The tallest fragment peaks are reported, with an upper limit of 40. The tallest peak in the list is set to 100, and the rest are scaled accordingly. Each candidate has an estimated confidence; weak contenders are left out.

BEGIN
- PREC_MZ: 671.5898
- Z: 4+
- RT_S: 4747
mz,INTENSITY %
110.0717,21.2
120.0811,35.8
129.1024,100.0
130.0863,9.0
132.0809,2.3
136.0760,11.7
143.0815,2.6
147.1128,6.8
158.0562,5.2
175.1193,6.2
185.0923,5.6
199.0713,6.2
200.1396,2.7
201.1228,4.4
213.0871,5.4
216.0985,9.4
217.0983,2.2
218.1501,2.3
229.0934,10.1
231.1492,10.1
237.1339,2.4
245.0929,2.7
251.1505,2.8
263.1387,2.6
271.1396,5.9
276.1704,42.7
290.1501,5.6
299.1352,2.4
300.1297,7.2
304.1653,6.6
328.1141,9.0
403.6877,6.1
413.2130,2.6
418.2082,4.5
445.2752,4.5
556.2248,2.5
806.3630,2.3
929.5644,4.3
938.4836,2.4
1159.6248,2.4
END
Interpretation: (cam)-VFNTTPDDLDLHVIYDVSHNIAK (40%)
Measured neutral mass: 2682.330 Da
Peak assignments: 110.0717 H immonium, 120.0811 F immonium, 129.1024 a1, 130.0863 y1-NH3, 136.0760 Y immonium, 147.1128 y1, 185.0923 int(PD-CO), 200.1396 y2-H2O, 201.1228 y2-NH3, 213.0871 int(PD), 216.0985 int(NT), 218.1501 y2, 237.1339 int(HV), 251.1505 int(LH), 276.1704 a2, 304.1653 b2, 328.1141 int(PDD), 418.2082 b3, 445.2752 y4, 556.2248 int(PDDLD)

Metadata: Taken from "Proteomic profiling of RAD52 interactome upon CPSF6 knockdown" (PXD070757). Material from Homo sapiens was analysed. Sample details: strain: HEK293T; material: cells; genotype: control shRNA; treatment: RAD52-FLAG bait; extract: anti-FLAG immunoprecipitation. Cleaved with trypsin. Run on Q Exactive, fragmented with HCD.